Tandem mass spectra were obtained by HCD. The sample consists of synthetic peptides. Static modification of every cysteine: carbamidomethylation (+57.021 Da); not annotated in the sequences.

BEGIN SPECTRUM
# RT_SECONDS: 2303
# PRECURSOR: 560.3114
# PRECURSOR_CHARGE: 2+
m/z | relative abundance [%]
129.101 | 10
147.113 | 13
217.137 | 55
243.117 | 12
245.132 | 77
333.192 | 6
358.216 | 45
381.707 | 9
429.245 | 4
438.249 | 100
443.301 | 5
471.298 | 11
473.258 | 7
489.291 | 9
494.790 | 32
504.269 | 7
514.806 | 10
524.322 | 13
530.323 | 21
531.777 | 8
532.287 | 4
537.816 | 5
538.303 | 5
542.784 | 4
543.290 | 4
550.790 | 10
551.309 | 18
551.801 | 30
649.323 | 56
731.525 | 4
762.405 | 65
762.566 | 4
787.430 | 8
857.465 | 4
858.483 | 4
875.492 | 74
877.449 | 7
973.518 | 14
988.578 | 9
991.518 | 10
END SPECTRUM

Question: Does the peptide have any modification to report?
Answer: No.

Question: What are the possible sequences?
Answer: MLLLCRWK
Estimated probability: 0.99

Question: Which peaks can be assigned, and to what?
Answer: 129.10 = y1-18 | 147.11 = y1 | 217.14 = a2 | 245.13 = b2 | 333.19 = y2 | 358.22 = b3 | 381.71 = y5(2+) | 438.25 = y6(2+) | 443.30 = a4 | 471.30 = b4 | 489.29 = y3 | 494.79 = y7(2+) | 551.31 = p-18(2+) | 551.80 = p-17(2+) | 649.32 = y4 | 762.41 = y5 | 787.43 = b6 | 875.49 = y6 | 973.52 = b7 | 988.58 = y7

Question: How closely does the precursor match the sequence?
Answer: Since the calculated m/z is 560.3119, the error works out to -0.9 ppm.